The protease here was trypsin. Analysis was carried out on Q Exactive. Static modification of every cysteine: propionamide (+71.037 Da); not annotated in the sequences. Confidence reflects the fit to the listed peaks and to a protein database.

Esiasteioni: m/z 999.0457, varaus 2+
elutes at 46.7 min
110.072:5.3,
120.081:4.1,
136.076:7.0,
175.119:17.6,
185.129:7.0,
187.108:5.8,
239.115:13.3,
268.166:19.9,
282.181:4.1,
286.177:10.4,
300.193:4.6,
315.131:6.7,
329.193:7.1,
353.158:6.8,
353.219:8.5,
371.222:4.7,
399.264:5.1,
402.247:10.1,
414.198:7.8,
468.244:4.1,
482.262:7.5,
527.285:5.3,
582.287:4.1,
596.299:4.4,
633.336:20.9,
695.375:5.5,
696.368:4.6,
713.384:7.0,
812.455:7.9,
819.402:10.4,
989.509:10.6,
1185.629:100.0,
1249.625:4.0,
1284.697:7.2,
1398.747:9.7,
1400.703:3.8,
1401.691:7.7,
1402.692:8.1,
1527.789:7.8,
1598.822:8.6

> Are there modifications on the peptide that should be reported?
None to report.

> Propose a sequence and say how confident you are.
VSVIAENVPVGLGEPVFDR (confidence 99%)

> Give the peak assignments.
120.08 imm F, 175.12 y1, 185.13 internal-IA, 187.11 b2, 268.17 b3-H2O, 282.18 internal-SVI-H2O, 286.18 b3, 300.19 internal-SVI, 315.13 internal-AEN, 353.22 internal-VPVG, 399.26 b4, 414.20 internal-AENV, 633.34 y5, 695.38 b7-H2O, 713.38 b7, 812.46 b8, 819.40 y7, 989.51 y9, 1185.63 y11, 1284.70 y12, 1398.75 y13, 1527.79 y14, 1598.82 y15

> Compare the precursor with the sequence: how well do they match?
+7.0 ppm, based on a calculated m/z of 999.0387.

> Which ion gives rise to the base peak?
The identity of the m/z 1185.629 peak is y11: the last 11 residues (PVGLGEPVFDR), charge 1+.